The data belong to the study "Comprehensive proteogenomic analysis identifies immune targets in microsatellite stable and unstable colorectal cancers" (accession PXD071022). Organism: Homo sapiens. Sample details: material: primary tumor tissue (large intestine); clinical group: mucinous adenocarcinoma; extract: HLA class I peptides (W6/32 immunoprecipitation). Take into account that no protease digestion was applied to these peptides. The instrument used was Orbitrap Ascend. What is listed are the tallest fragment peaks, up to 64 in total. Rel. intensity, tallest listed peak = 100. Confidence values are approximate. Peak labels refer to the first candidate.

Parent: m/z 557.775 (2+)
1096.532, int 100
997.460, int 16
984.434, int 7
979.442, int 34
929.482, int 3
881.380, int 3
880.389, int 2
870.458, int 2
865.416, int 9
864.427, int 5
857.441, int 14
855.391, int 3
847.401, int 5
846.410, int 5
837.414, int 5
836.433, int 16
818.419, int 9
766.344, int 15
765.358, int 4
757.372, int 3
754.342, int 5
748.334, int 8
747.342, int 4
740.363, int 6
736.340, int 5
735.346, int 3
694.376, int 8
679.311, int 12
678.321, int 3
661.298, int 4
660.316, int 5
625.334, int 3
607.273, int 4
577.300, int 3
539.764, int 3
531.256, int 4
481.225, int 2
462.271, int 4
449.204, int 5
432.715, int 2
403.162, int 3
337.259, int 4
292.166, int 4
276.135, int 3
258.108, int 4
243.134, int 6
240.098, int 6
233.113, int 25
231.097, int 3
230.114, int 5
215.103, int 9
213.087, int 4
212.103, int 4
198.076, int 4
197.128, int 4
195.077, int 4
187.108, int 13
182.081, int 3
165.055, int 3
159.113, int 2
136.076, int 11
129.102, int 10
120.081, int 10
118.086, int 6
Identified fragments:
- y_1 +V, 118.086
- y_2 +D, 233.113
- y_6, 694.376
- y_7 +Y, 857.441
- b_2 +QE, 258.108
- b_8, 997.460
- y_2-H2O, 215.103
- b_2-H2O, 240.098
- b_3-H2O, 403.162
- b_4-H2O, 531.256
- b_5-H2O, 678.321
- b_5-NH3, 679.311
- b_6-H2O, 765.358
- b_6-NH3, 766.344
- b_7-H2O, 864.427
- b_7-NH3, 865.416
- b_7-H2O^2+, 432.715
- b_8-H2O, 979.442
- a_2, 230.114
- int SV-CO, 159.113
- int SV, 187.108
- int YK, 292.166
- int FSVD, 449.204
- int KFSV, 462.271
- immonium F, 120.081
- immonium Y, 136.076
Matches:
* QEYKFSVDV (0.99)
Calculated mass: 1113.5342 Da; Bonds covered: 4 of 8; Order not shown by the fragments: Q1-E2, K4-V7